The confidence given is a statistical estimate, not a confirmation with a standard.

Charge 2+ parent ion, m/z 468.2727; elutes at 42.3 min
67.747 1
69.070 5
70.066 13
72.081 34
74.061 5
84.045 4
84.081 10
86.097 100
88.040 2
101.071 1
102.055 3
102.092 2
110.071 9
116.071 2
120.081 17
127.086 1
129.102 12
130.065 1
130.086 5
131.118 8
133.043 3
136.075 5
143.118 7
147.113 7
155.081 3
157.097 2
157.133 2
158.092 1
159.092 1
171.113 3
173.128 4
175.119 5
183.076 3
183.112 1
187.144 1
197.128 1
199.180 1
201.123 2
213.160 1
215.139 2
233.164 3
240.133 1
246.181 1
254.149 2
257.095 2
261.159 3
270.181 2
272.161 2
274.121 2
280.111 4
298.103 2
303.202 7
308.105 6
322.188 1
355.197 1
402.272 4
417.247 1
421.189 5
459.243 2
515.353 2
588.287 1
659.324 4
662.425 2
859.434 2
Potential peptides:
#1 IC(cam)FLVGVK	99%
Formula: C44H74N10O10S
Calculated monoisotopic mass: 934.5310 Da
Error: -0.2 ppm
Matched intensity: 65%
Cleavages seen: 6 of 7
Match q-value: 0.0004
Observed mass: 934.531 Da
Order not fixed by the main ion series: I1-C2
Fragment matches: 147.113 = y1 | 246.181 = y2 | 303.202 = y3 | 402.272 = y4 | 515.353 = y5 | 662.425 = y6 | 274.121 = b2 | 421.189 = b3 | 129.102 = y1-H2O | 130.086 = y1-NH3 | 213.160 = int(LV) | 233.164 = int(FL-CO) | 261.159 = int(FL) | 280.111 = int(C(cam)F-CO) | 308.105 = int(C(cam)F) | 417.247 = int(FLVG) | 72.081 = imm(V) | 84.081 = imm(K-NH3) | 86.097 = imm(L/I) | 120.081 = imm(F) | 133.043 = imm(C(cam))
Further peaks fit a co-eluting peptide: VGLTGLTVAEHFR, charge 3, m/z 467.26; its peaks: 157.097 = b2 | 175.119 = y1 | 270.181 = b3 | 322.188 = y2 | 459.243 = y3 | 588.287 = y4 | 659.324 = y5 | 859.434 = y7

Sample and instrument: Digestion protease: trypsin. Fragmentation = HCD.